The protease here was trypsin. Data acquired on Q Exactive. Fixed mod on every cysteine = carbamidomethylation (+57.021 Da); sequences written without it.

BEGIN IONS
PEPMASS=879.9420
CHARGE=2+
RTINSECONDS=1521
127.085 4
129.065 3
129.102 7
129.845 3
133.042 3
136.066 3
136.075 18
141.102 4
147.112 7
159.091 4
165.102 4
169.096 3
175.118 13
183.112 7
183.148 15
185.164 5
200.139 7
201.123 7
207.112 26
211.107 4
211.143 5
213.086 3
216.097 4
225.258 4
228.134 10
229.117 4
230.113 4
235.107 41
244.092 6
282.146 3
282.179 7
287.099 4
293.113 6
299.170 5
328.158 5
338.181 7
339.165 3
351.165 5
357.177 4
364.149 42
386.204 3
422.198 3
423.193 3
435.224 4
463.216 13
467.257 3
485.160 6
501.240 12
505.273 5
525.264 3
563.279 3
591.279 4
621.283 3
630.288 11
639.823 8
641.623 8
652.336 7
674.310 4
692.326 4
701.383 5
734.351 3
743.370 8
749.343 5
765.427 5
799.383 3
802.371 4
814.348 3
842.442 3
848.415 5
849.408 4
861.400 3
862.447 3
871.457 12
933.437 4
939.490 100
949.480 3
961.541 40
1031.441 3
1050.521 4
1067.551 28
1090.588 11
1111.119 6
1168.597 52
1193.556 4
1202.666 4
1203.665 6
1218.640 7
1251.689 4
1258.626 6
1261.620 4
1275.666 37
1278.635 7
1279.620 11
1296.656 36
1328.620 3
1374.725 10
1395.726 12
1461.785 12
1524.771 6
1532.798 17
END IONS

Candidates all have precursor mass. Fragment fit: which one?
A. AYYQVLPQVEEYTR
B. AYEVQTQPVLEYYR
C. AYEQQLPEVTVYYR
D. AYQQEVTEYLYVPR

B, peptide AYEVQTQPVLEYYR. Per candidate, the matched b and y ions number 3 for A, 18 for B, 8 for C and 4 for D.

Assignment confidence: very strong
What each peak is: 939.490 (y7) | 1168.597 (y9) | 364.149 (b3) | 235.107 (b2) | 1296.656 (y10) | 1067.551 (y8) | 207.112 (a2) | 136.075 (imm. Y) | 175.118 (y1) | 463.216 (b4) | 501.240 (y3) | 1395.726 (y11) | 1279.620 (y10-NH3) | 630.288 (y4) | 743.370 (y5) | 639.823 (y10-H2O++) | 201.123 (int(EV-CO)) | 338.181 (y2) | 1278.635 (y10-H2O) | 293.113 (int(YE)) | 1524.771 (y12) | 1258.626 (b11) | 211.107 (int(EV-H2O)) | 591.279 (b5) | 674.310 (b6-H2O) | 1050.521 (y8-NH3) | 802.371 (b7-H2O) | 435.224 (a4) | 357.177 (int(EVQ)) | 692.326 (b6) | 229.117 (int(EV)) | 230.113 (int(QT)) | 842.442 (y6) | 563.279 (a5) | 339.165 (int(EVQ-H2O))
Likely co-fragmented peptide: QVASVGQEPVLFSGSVR/2 at m/z 880.48, with 228.134 (b2) | 299.170 (b3) | 386.204 (b4) | 505.273 (y5) | 652.336 (y6) | 765.427 (y7) | 961.541 (y9) | 1090.588 (y10) | 1218.640 (y11) | 1275.666 (y12) | 1374.725 (y13) | 1532.798 (y15)